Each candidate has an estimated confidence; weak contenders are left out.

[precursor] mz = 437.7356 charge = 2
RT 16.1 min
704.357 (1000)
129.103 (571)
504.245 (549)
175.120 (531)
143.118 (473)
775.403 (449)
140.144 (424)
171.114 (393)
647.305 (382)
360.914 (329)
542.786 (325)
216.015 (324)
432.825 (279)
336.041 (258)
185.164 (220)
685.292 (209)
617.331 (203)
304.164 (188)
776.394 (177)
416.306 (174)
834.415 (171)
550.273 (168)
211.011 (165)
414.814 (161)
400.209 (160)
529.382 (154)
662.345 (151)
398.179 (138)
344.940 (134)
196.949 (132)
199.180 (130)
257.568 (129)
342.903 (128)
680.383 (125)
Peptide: VASLAEER
Confidence: likely
Not ruled out: VASIAEER, long shot
I/L variants: identical fragment masses.
Observed mass: 873.457 Da
Interpreted peaks for the leading candidate: 143.118 -> a2, 171.114 -> b2, 175.120 -> y1, 304.164 -> y2, 504.245 -> y4, 617.331 -> y5, 704.357 -> y6, 775.403 -> y7

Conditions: Enzyme: trypsin. MS instrument: LTQ Orbitrap Elite | fragmentation: HCD.